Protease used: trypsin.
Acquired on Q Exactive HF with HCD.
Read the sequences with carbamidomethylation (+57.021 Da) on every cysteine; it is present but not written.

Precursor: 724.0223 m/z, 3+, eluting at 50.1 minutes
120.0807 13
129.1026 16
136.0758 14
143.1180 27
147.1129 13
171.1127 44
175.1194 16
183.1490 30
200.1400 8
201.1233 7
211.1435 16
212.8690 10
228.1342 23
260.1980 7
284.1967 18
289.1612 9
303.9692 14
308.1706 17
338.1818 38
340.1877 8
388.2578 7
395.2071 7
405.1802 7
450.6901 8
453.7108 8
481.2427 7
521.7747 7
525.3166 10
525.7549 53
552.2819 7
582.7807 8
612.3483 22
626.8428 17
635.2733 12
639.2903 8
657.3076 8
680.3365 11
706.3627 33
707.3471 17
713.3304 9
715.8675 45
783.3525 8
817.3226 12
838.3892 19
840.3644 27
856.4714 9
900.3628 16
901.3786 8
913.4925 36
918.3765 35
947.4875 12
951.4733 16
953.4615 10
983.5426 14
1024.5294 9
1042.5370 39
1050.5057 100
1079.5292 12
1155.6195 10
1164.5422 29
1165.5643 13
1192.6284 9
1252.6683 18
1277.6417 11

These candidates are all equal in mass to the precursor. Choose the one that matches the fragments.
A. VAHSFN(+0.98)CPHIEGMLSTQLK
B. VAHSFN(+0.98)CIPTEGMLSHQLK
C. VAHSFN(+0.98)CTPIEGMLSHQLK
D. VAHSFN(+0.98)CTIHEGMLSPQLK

C, VAHSFN(+0.98)CTPIEGMLSHQLK. Matched ions (b and y): 9 for A, 14 for B, 18 for C and 11 for D.

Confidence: very strong, 98%
Interpreted peaks: 120.0807 -> immonium F | 129.1026 -> y1-H2O | 143.1180 -> a2 | 147.1129 -> y1 | 171.1127 -> b2 | 260.1980 -> y2 | 308.1706 -> b3 | 338.1818 -> int(LSH) | 340.1877 -> int(PIE) | 388.2578 -> y3 | 395.2071 -> b4 | 450.6901 -> b8-H2O++ | 521.7747 -> y9++ | 525.3166 -> y4 | 612.3483 -> y5 | 626.8428 -> y11++ | 639.2903 -> b6-H2O | 657.3076 -> b6 | 817.3226 -> b7 | 856.4714 -> y7 | 900.3628 -> b8-H2O | 913.4925 -> y8 | 918.3765 -> b8 | 1024.5294 -> y9-H2O | 1042.5370 -> y9 | 1155.6195 -> y10 | 1252.6683 -> y11